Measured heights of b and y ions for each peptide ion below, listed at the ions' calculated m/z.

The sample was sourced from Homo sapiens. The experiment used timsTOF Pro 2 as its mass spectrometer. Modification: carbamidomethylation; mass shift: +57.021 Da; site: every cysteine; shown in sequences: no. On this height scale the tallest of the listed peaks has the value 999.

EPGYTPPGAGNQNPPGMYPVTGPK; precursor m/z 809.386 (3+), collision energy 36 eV
402.235 305 y4
548.235 268 b5
572.297 999 y11(2+)
598.356 241 y6
814.398 360 y16(2+)
870.399 317 b9
891.436 294 y18(2+)
927.421 179 b10
939.962 313 y19(2+)
990.486 183 y20(2+)
1046.534 243 y10
1143.587 460 y11
1283.565 141 b13

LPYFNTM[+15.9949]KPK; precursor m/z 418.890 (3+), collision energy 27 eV
244.166 824 y2
372.261 878 y3
441.231 999 y7(2+)
519.296 899 y4
571.289 502 y9(2+)
620.344 418 y5
734.387 576 y6
736.366 602 b6
881.455 597 y7
1044.518 693 y8

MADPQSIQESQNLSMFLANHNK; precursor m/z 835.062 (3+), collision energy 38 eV
318.112 886 b3
398.215 592 y3
415.165 624 b4
512.258 380 y4
531.263 479 y9(2+)
543.223 664 b5
583.295 692 y5
630.255 597 b6
696.379 113 y6
708.856 999 y12(2+)
743.339 439 b7
752.372 768 y13(2+)
843.447 294 y7
880.923 732 y15(2+)
937.465 542 y16(2+)
974.488 298 y8
980.981 466 y17(2+)
1000.440 375 b9
1045.010 439 y18(2+)
1061.520 461 y9
1087.472 258 b10
1093.537 615 y19(2+)
1215.531 298 b11

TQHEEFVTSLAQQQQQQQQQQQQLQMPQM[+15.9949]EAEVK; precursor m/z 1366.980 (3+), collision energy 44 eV
871.394 881 b7
947.450 999 y8
972.442 694 b8
1262.594 629 b21(2+)
1326.624 705 b22(2+)
1364.642 511 y22(2+)